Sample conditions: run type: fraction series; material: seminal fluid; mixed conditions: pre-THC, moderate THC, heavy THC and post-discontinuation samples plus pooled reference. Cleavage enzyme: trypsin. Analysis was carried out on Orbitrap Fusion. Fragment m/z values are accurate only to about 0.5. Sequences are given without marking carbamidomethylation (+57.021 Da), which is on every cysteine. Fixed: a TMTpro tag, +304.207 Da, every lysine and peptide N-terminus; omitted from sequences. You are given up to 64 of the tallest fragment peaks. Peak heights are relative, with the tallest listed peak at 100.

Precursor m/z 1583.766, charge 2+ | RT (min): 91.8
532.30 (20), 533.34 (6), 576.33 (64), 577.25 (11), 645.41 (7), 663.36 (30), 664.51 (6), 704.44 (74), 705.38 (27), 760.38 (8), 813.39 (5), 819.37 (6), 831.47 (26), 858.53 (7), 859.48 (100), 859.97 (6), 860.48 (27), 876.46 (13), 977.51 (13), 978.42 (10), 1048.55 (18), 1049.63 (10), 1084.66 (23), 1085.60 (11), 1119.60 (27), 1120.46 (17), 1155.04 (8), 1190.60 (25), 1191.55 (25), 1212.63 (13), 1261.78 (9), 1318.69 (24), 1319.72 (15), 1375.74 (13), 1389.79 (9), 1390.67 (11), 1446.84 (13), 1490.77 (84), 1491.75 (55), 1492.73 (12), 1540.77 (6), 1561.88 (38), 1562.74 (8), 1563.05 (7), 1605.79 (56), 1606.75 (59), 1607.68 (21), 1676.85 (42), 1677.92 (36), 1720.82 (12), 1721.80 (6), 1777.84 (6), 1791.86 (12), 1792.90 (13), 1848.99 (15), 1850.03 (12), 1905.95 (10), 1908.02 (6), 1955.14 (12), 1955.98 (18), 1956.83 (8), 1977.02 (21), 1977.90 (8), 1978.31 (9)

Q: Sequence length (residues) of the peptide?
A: It has 31 residues.

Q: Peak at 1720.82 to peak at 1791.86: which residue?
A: They sit 71.04 apart, and that matches alanine (A) (residue mass 71.04).

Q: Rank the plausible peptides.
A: VGDSPVPGAGAYADDTAGAAAATGDGDILMR
Assignment confidence: 0.99
Competing matches: none found

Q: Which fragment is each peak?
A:
mz,ion
532.30,y4
704.44,y6
819.37,y7
876.46,y8
977.51,y9
1048.55,y10
1119.60,y11
1190.60,y12
1261.78,y13
1318.69,y14
1389.79,y15
1490.77,y16
1605.79,y17
1720.82,y18
1791.86,y19
576.33,b3
663.36,b4
760.38,b5
859.48,b6
1084.66,b9
1212.63,b11
1375.74,b12
1446.84,b13
1561.88,b14
1676.85,b15
1777.84,b16
1848.99,b17
1905.95,b18
1977.02,b19
858.53,y8-H2O
645.41,b4-H2O
831.47,a6
533.34,y4 iso1
577.25,b3 iso1
664.51,b4 iso1
705.38,y6 iso1
978.42,y9 iso1
1049.63,y10 iso1
1085.60,b9 iso1
1120.46,y11 iso1
1319.72,y14 iso1
1491.75,y16 iso1
1562.74,b14 iso1
1606.75,y17 iso1
1677.92,b15 iso1
1721.80,y18 iso1
1792.90,y19 iso1
1850.03,b17 iso1
1977.90,b19 iso1

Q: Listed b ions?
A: b3, b4, b5, b6, b9, b11, b12, b13, b14, b15, b16, b17, b18 and b19.

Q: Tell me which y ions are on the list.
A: y4, y6, y7, y8, y9, y10, y11, y12, y13, y14, y15, y16, y17, y18 and y19.